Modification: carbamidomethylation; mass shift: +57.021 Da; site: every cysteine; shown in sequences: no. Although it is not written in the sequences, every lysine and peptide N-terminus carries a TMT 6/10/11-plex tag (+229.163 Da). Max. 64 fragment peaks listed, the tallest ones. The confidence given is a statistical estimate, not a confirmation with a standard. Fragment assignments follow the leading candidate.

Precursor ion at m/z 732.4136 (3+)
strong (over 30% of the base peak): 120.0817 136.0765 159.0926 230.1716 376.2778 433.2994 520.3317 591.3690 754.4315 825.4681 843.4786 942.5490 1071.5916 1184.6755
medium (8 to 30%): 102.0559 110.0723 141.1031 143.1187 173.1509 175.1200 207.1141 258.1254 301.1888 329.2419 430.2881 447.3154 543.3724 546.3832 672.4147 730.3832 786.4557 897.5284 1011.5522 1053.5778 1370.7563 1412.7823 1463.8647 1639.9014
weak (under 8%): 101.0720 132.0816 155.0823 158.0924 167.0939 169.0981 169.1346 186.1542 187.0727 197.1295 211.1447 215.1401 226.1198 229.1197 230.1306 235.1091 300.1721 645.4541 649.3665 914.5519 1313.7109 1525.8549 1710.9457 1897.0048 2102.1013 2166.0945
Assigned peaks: 376.2778 y1+; 433.2994 y2+; 520.3317 y3+; 591.3690 y4+; 754.4315 y5+; 825.4681 y6+; 1011.5522 y7+; 329.2419 b1+; 430.2881 b2+; 543.3724 b3+; 672.4147 b4+; 786.4557 b5+; 843.4786 b6+; 942.5490 b7+; 1071.5916 b8+; 1184.6755 b9+; 1370.7563 b10+; 1053.5778 b8-H2O+; 914.5519 a7+; 197.1295 int TL-H2O; 207.1141 int AY-CO; 215.1401 int TL; 229.1197 int VE; 230.1306 int WA-CO; 235.1091 int AY; 258.1254 int WA; 300.1721 int IW; 102.0559 immonium E; 136.0765 immonium Y; 159.0926 immonium W; 230.1716 whole tag
Shortlist:
  VTLENGVEIWAYASGK (0.90)
Formula: C95[13C]8H161N21[15N]2O29 | Precursor error: +6.8 ppm | Matched intensity: 74% | Bond coverage: 15 of 15 | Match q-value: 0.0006 | Protein match: Translation initiation factor IF-1 1 (infA1, Q0K8Z9) | Location: 24-39 | Species: Cupriavidus necator

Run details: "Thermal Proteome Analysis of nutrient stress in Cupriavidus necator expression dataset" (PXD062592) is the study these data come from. The sample was sourced from Cupriavidus necator H16. Recorded for this sample: strain: H16; material: cells. The protease used was trypsin. The mass spectrometer used for acquisition was Q Exactive. Where isotope peaks gave a fragment's charge, it was converted to its singly charged m/z.